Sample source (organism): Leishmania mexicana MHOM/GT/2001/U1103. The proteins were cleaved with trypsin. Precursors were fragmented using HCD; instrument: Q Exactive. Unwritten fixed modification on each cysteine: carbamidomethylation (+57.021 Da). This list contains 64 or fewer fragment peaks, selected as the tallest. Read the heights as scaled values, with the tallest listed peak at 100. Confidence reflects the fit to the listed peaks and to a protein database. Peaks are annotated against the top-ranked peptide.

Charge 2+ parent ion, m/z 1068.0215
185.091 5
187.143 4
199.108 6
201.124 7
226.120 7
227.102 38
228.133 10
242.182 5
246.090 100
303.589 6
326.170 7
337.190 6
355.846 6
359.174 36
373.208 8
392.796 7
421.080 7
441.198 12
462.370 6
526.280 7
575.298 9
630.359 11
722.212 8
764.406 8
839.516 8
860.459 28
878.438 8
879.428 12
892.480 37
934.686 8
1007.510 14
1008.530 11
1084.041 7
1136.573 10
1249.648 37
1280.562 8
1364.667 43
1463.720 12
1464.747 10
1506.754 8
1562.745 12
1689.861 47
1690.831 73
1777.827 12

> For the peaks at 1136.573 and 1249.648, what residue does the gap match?
The residue matching the gap of 113.075 is leucine or isoleucine (L/I), residue mass 113.084.

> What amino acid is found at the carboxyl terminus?
K, lysine.

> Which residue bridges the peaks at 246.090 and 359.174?
The spacing of 113.084 matches leucine or isoleucine (L/I), whose residue mass is 113.084.

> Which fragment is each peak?
373.208 y3 +PEK
630.359 y5 +TR
892.480 y7 +YV
1007.510 y8 +D
1136.573 y9 +E
1249.648 y10 +L
1364.667 y11 +D
1463.720 y12 +V
1689.861 y14 +PE
246.090 b2 +MN
359.174 b3 +L
185.091 internal SP
199.108 internal PE-CO
201.124 internal LS
227.102 internal PE
228.133 internal NL
326.170 internal PEV
441.198 internal PEVD

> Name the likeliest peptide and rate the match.
MNLSPEVDLEDYVTRPEK
Confidence in the match: confident, 99%

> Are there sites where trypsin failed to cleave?
Zero missed sites.